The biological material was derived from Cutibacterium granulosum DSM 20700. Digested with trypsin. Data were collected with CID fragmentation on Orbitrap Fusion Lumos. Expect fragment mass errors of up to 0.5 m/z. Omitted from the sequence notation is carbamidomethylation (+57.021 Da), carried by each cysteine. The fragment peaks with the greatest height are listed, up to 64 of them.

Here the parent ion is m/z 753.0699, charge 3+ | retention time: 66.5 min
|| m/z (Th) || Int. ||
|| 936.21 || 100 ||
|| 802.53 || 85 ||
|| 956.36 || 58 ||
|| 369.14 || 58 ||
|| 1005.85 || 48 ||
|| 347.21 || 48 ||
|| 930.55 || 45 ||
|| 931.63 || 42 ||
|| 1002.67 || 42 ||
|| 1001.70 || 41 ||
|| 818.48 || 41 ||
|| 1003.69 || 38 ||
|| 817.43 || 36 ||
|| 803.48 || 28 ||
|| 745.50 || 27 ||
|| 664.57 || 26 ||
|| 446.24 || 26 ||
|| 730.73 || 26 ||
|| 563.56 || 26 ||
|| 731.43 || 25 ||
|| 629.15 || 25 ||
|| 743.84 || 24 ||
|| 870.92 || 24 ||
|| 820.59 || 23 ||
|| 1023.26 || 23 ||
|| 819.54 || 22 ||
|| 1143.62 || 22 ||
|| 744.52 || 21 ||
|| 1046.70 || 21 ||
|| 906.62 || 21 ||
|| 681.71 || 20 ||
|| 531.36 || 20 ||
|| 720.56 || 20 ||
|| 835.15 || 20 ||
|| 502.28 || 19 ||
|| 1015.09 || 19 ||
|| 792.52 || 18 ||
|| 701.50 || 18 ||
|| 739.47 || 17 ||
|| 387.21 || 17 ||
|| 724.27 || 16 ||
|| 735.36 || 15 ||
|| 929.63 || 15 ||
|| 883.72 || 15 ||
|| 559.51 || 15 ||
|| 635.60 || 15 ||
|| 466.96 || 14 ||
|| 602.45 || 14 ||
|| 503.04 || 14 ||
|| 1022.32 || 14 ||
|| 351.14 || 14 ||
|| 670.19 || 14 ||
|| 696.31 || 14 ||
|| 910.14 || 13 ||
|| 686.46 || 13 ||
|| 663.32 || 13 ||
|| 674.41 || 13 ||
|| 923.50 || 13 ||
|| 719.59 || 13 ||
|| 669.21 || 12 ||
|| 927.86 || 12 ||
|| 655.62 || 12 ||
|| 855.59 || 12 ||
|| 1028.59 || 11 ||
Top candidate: EVGTPSVSEASVLAQGADLVVTK (prob. 0.99)
PTMs: none
Chemical formula: C97H165N25O36
Precursor error: +1.3 ppm
Backbone bonds with an ion: 13 of 22
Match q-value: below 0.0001
Measured neutral mass: 2256.188 Da
Order not fixed by the main ion series: E1-V2, G3-T4, P5-E9, A10-V12, T22-K23
Fragment matches: y3 347.21, b4 387.21, y4 446.24, y5 559.51, b13 2+ 629.15, b14 2+ 664.57, y6 674.41, y14 2+ 686.46, b15-H2O 2+ 719.59, y7 745.50, b17 2+ 792.52, y8 802.53, y8 isotope 803.48, b19 2+ 906.62, y9 930.55, y19 2+ 936.21, b20 2+ 956.36, y10 1001.70, b21 2+ 1005.85, y21 2+ 1015.09, b12 1143.62